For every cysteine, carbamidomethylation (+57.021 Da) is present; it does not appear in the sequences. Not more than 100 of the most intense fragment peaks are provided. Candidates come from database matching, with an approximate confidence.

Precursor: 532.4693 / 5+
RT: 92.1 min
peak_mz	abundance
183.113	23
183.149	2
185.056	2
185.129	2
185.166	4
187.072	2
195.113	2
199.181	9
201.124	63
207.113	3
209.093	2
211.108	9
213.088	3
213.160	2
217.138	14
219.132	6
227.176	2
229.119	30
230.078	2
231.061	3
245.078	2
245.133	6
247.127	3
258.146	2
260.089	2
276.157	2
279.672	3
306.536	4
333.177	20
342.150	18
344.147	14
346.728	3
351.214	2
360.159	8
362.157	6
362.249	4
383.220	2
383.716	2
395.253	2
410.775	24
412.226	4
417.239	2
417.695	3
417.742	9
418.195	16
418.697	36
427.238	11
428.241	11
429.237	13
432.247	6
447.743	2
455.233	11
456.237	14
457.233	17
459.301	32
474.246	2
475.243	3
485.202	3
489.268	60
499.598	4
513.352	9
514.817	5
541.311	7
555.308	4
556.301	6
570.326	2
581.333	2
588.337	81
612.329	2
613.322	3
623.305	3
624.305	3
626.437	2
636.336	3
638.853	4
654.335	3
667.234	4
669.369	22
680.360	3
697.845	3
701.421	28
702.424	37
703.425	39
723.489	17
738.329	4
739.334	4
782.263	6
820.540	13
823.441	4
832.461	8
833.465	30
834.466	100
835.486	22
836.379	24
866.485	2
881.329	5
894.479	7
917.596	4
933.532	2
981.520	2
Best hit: IVRGDQPGASGDNDDDEPPPLPRLK [confident, 99%]
Chemical formula: C112H180N34O41; Explained intensity: 16%; Cleavages seen: 14 of 24; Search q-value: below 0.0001; Source protein: Membrane-associated progesterone receptor component 1 (Pgrmc1, O55022); Protein positions: 45-69; Taxon: Mus musculus; Order not shown by the fragments: I1-V2, R3-D5, G11-D14, D16-E17, P22-K25
Peak identities:
  185.17 a2
  213.16 b2
  306.54 y8^3+
  362.25 y6^2+
  383.72 b7^2+
  410.78 y7^2+
  412.23 b8^2+
  447.74 b9^2+
  459.30 y8^2+
  513.35 y4
  514.82 y9-H2O^2+
  541.31 b5
  581.33 y10^2+
  626.44 y5
  638.85 y11^2+
  669.37 b6
  723.49 y6
  820.54 y7
  823.44 b8
  866.49 a9
  894.48 b9
  917.60 y8
  981.52 b10

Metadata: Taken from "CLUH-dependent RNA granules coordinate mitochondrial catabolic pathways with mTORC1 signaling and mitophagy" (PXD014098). The sample was sourced from Mus musculus. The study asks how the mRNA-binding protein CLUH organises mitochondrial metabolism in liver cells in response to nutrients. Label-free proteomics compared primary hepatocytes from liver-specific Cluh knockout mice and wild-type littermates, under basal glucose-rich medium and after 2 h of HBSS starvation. Enzymatic digestion was performed using trypsin. Acquisition details: instrument Q Exactive, fragmentation HCD.